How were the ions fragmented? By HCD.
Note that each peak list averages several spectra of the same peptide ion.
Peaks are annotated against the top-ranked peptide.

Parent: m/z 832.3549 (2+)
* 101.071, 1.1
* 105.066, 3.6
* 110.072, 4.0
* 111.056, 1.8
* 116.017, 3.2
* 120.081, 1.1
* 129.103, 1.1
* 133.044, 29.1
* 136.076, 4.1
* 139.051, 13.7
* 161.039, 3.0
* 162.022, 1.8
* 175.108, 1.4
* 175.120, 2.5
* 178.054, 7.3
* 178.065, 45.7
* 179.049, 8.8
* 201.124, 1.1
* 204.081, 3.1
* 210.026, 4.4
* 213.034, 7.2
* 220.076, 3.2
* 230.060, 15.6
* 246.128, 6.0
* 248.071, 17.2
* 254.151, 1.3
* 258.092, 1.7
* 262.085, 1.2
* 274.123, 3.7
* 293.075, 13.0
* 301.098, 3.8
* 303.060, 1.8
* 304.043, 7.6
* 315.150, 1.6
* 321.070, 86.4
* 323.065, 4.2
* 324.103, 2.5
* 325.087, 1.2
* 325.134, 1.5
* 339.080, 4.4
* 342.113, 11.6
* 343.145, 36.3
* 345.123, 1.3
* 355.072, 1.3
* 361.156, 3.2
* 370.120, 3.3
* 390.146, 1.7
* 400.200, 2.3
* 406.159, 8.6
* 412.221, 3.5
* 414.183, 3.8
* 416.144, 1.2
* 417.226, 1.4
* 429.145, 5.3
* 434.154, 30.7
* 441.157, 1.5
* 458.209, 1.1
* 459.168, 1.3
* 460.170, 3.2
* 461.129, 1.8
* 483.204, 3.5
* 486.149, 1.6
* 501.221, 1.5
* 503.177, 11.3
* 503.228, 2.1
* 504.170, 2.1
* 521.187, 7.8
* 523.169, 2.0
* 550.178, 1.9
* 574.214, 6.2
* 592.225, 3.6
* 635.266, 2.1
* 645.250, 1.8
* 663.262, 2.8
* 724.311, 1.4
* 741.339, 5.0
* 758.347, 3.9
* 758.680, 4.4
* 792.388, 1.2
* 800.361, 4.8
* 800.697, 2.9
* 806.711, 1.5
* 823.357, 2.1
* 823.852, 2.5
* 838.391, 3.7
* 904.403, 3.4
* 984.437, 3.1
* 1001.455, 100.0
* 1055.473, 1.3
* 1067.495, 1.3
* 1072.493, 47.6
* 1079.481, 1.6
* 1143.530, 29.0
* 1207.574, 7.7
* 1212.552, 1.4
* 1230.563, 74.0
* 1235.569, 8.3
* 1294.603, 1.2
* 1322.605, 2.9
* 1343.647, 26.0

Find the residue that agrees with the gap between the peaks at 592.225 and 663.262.
The spacing of 71.037 matches alanine (A), whose residue mass is 71.037.

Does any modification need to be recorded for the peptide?
Affirmative: carbamidomethylation on C1, carbamidomethylation on C2 and carbamidomethylation on C13.

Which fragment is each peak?
342.113 = y2+, 429.145 = y3+, 741.339 = y6+, 904.403 = y7+, 1001.455 = y8+, 1072.493 = y9+, 1143.530 = y10+, 1230.563 = y11+, 1343.647 = y12+, 321.070 = b2+, 434.154 = b3+, 521.187 = b4+, 592.225 = b5+, 663.262 = b6+, 1079.481 = b9+, 1235.569 = b11+, 1322.605 = b12+, 324.103 = y2-H2O+, 724.311 = y6-NH3+, 984.437 = y8-NH3+, 1055.473 = y9-NH3+, 1212.552 = y11-H2O+, 303.060 = b2-H2O+, 416.144 = b3-H2O+, 503.177 = b4-H2O+, 574.214 = b5-H2O+, 645.250 = b6-H2O+, 133.044 = a1+, 293.075 = a2+, 406.159 = a3+, 635.266 = a6+, 1207.574 = a11+, 1294.603 = a12+, 823.357 = parent-H2O++, 823.852 = parent-NH3++, 201.124 = int(IS), 220.076 = int(SC(+57.02)-CO), 230.060 = int(SC(+57.02)-H2O), 246.128 = int(C(+57.02)I-CO), 248.071 = int(SC(+57.02)), 274.123 = int(C(+57.02)I), 343.145 = int(C(+57.02)IS-H2O), 361.156 = int(C(+57.02)IS), 417.226 = int(PYR), 136.076 = Imm-Y

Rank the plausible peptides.
- C(+57.02)C(+57.02)ISAAPYRGVSC(+57.02)Y, 0.99

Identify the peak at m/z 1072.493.
m/z 1072.493 is assigned as y9+, that is, the last 9 residues (APYRGVSCY), charge 1+.